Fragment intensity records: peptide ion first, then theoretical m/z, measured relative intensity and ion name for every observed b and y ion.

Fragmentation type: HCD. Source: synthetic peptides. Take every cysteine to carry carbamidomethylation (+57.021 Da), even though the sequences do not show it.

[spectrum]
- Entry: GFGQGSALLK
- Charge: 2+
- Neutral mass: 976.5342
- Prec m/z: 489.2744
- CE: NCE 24
Product m/z	intensity	Annotation
773.452	100	y(8)
588.372	57	y(6)
205.097	44	b(2)
716.430	11	y(7)
262.119	10	b(3)
387.229	10	y(8)++
147.113	9	y(1)
460.764	9	y(9)++
260.197	7	y(2)
390.177	6	b(4)
358.719	5	y(7)++
531.350	5	y(5)
373.281	3	y(3)
444.318	3	y(4)
831.436	2	b(9)
718.352	1	b(8)

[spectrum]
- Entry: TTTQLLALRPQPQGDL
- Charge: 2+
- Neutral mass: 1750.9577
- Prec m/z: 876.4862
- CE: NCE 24
Product m/z	intensity	Annotation
529.262	100	y(5)
998.599	80	b(9)
1094.595	67	y(10)
754.373	60	y(7)
910.474	58	y(8)
1223.711	55	b(11)
1207.679	51	y(11)
1023.558	40	y(9)
545.293	26	b(5)
1320.763	19	y(12)
432.209	16	y(4)
658.377	14	b(6)
729.414	13	b(7)
842.498	9	b(8)
203.103	7	b(2)
724.915	7	y(13)++
810.939	6	b(15)++
1448.822	6	y(13)
612.359	3	b(11)++
753.425	3	b(14)++
775.438	3	y(14)++
1549.870	3	y(14)
304.150	2	y(3)
660.885	2	y(12)++
604.343	1	y(11)++
657.320	1	y(6)

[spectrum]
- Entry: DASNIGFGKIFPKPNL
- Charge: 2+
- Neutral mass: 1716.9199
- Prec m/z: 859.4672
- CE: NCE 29
Product m/z	intensity	Annotation
343.198	100	y(3)
568.345	47	y(5)
388.146	38	b(4)
187.071	28	b(2)
715.414	28	y(6)
501.230	26	b(5)
1150.589	19	b(11)
1217.704	16	y(11)
132.102	15	y(1)
246.145	14	y(2)
1003.521	13	b(10)
471.293	10	y(4)
274.103	9	b(3)
558.252	9	b(6)